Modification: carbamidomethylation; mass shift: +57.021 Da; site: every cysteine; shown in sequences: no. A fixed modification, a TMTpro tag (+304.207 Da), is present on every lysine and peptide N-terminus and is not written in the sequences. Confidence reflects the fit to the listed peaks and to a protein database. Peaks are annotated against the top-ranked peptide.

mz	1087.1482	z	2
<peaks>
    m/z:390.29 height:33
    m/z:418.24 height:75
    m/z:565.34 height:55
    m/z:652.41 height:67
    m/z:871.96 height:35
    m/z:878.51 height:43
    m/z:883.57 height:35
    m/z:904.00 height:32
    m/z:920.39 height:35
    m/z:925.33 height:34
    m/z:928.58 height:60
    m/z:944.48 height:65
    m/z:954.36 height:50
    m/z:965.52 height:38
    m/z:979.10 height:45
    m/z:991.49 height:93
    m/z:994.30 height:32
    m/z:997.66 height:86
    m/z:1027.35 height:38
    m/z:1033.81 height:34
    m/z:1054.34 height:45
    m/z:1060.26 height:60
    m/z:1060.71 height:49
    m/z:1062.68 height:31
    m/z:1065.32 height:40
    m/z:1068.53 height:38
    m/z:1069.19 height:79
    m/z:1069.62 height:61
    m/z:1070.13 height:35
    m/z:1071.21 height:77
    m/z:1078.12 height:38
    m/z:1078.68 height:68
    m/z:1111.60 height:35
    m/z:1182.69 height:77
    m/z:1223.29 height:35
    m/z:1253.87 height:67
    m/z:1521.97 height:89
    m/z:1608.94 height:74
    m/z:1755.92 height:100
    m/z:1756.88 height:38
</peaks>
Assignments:
883.57: y2
997.66: y3
1111.60: y4
1182.69: y5
1253.87: y6
1521.97: y9
1608.94: y10
1755.92: y11
878.51: y11++
418.24: b1
565.34: b2
652.41: b3
920.39: b6
991.49: b7
1062.68: b8
390.29: a1
1078.12: p-H2O++
1756.88: y11 isotope
Call: LFSGPNAANNKK - 99%
Mods: only the fixed ones
Calculated monoisotopic mass: 2172.2837 Da
From protein: Spermatid perinuclear RNA-binding protein (STRBP, Q96SI9)
Observed mass: 2172.282 Da

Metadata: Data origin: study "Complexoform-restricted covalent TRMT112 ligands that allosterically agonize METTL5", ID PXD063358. The sample was sourced from Homo sapiens. Recorded for this sample: strain: Ramos; material: cells; extract: streptavidin enrichment of probe-labelled proteins (protein-directed ABPP); method: TMT multiplex, MS3, Orbitrap; multiplexed conditions: DMSO or competitors FWG-1A, FWG-1B, FWG-2A, FWG-2B (50 µM, 3 h) followed by alkyne probes FWG-3A, FWG-3B, FWG-4A, FWG-4B (10 µM, 1 h); fraction: 01. Proteins were subjected to digestion with trypsin. Precursor fragmentation: CID. Expect fragment mass errors of up to 0.5 m/z.